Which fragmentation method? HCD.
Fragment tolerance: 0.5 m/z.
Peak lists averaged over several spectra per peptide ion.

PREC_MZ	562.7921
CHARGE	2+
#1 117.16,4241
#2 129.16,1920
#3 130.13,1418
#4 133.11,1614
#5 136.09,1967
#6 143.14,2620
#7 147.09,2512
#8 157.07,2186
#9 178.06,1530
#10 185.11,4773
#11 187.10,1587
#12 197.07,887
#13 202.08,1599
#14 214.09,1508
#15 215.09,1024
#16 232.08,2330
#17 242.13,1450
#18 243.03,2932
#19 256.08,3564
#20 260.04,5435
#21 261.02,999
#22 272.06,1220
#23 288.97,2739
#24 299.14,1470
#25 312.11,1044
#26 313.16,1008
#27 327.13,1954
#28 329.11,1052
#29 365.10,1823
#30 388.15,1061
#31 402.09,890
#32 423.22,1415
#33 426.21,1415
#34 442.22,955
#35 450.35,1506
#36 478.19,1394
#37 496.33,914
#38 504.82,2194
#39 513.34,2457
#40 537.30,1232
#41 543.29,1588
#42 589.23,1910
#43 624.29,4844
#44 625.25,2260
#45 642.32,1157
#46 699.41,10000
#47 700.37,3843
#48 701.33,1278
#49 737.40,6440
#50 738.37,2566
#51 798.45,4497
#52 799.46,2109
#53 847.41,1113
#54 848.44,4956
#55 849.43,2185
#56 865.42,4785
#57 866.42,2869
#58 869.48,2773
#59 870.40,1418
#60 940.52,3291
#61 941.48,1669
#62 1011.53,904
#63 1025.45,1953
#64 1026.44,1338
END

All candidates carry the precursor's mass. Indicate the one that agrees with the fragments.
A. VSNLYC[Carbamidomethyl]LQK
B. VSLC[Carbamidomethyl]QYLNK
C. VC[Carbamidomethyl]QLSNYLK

Choice C (VC[Carbamidomethyl]QLSNYLK). The b and y ion matches total 6 for A, 6 for B and 11 for C.

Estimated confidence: 0.99
Identified fragments: 737.40 -> y6, 260.04 -> b2, 624.29 -> y5, 865.42 -> y7, 866.42 -> y7 13C, 738.37 -> y6 13C, 147.09 -> y1, 513.34 -> y8(2+), 232.08 -> a2, 625.25 -> y5 13C, 136.09 -> Y immonium, 1025.45 -> y8, 129.16 -> y1-H2O, 242.13 -> y2-H2O or b2-H2O, 423.22 -> y3, 1026.44 -> y8 13C, 537.30 -> y4, 847.41 -> y7-H2O or b7-H2O, 388.15 -> b3